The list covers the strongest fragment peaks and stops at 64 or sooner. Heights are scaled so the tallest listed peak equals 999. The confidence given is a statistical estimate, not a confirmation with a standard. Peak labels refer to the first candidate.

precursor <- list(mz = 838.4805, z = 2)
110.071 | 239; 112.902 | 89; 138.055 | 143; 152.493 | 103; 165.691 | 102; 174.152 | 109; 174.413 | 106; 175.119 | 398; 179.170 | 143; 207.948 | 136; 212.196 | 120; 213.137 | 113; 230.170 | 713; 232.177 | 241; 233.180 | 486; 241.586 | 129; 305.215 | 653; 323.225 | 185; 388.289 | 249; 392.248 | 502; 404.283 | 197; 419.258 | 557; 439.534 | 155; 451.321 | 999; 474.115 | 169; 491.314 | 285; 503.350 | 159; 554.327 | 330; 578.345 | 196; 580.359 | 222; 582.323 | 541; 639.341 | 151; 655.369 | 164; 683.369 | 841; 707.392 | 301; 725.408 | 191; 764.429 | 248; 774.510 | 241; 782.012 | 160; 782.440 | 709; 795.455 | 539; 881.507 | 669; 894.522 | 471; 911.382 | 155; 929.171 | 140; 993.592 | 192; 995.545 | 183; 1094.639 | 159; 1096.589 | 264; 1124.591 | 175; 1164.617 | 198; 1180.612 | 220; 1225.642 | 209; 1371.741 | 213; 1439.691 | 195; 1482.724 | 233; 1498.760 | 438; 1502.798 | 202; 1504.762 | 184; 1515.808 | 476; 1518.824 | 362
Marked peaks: y1 +K[TMTpro] at 451.321 | y2 +E at 580.359 | y4 +NT at 795.455 | y5 +V at 894.522 | y6 +V at 993.592 | y7 +T at 1094.639 | b1 +[TMTpro]-N at 419.258 | b2 +Y at 582.323 | b3 +T at 683.369 | b4 +V at 782.440 | b5 +V at 881.507 | b6 +N at 995.545 | b7 +T at 1096.589 | b8 +E at 1225.642 | b4-H2O at 764.429 | a2 at 554.327 | a3 at 655.369 | cleaved tag at 305.215
Ranked matches:
#1 [TMTpro]-NYTVVNTEK[TMTpro] | near certain
PTMs: a TMTpro tag on the N-terminus and a TMTpro tag on K9
Theoretical neutral mass: 1674.9438 Da
Bonds covered: 8 of 8
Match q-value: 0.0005
Source protein: Leucine-rich repeat serine/threonine-protein kinase 1 (Lrrk1, Q3UHC2)
Location: 1561-1569
Precursor neutral mass: 1674.946 Da
Residues whose order the peaks leave open: none

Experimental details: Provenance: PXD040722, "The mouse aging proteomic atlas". Species sampled: Mus musculus. Proteomic atlas of aging across eight mouse tissues (aorta, brain, heart, kidney, liver, lung, gastrocnemius muscle, abdominal skin) from male mice aged 6, 15, 24 and 30 months, with 4 biological replicates per age. Whole-tissue lysates and, for five tissues, a low-soluble protein-enriched fraction were analysed with TMT16plex labelling, so each multiplexed run combines all ages. Sample conditions: strain: C57BL/6J; genotype: wild type; mixed in run: ages 6, 15, 24 and 30 months. Digestion enzyme: trypsin. For these measurements the instrument was Orbitrap Fusion Lumos.